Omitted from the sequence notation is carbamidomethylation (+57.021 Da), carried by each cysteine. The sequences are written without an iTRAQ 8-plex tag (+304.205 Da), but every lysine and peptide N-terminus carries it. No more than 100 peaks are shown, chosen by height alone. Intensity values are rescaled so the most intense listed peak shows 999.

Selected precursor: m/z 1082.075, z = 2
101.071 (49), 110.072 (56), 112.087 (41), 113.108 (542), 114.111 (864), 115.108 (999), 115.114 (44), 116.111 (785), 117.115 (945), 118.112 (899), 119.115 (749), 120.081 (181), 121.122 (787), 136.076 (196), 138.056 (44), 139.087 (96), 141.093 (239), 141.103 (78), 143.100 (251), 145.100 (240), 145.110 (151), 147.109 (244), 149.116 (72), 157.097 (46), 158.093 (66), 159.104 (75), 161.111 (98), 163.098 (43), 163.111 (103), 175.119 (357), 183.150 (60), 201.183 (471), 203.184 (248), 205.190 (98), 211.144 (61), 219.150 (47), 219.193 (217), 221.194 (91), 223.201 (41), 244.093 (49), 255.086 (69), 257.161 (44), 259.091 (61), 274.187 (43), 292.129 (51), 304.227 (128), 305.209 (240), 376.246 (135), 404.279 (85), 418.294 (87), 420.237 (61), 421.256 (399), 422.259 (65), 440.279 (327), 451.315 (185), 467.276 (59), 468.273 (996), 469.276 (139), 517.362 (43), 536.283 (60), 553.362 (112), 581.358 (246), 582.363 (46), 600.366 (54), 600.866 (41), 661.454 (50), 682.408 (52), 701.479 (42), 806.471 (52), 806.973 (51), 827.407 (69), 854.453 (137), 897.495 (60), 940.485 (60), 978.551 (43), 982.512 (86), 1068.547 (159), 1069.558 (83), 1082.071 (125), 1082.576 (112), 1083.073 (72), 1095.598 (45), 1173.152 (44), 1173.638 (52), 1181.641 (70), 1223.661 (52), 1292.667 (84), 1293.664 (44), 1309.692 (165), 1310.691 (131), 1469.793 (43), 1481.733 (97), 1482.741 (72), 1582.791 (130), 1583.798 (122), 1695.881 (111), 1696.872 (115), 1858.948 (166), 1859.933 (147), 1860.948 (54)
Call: YITGDQLGALYQDFVR
Probability correct: 99%
Modifications: only the fixed ones; Molecular formula: C92[13C]7H151N24[15N]O29; Matched intensity: 69%; Backbone bonds with an ion: 12 of 15; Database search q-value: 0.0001; Organism: Homo sapiens; Residues the ladder does not order: G4-D5, G8-A9, Y11-Q12
Identified fragments: 101.071 (Imm-Q) | 112.087 (Imm-R-NH3) | 113.108 (reporter ion) | 114.111 (reporter ion) | 115.108 (reporter ion) | 115.114 (reporter ion) | 116.111 (reporter ion) | 117.115 (reporter ion) | 118.112 (reporter ion) | 119.115 (reporter ion) | 121.122 (reporter ion) | 136.076 (Imm-Y) | 158.093 (y1-NH3) | 175.119 (y1) | 244.093 (int. DQ) | 257.161 (y2-NH3) | 274.187 (y2) | 292.129 (int. YQ) | 421.256 (y3) | 422.259 (y3 13C) | 440.279 (a1) | 468.273 (b1) | 469.276 (b1 13C) | 536.283 (y4) | 553.362 (a2) | 581.358 (b2) | 582.363 (b2 13C) | 682.408 (b3) | 827.407 (y6) | 854.453 (b5) | 940.485 (y7) | 982.512 (b6) | 1068.547 (y9) | 1069.558 (y9 13C) | 1082.071 (parent 2+) | 1082.576 (parent 2+ 13C) | 1083.073 (parent 2+ 13C2) | 1095.598 (b7) | 1181.641 (y10) | 1223.661 (b9) | 1292.667 (y11-NH3) | 1293.664 (y11-NH3 13C) | 1309.692 (y11) | 1310.691 (y11 13C) | 1481.733 (y13) | 1482.741 (y13 13C) | 1582.791 (y14) | 1583.798 (y14 13C) | 1695.881 (y15) | 1696.872 (y15 13C)

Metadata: Source species: Homo sapiens. Experimental condition: material: uterosacral ligament connective tissue. Cleavage enzyme: trypsin. The instrument in this experiment was Q Exactive.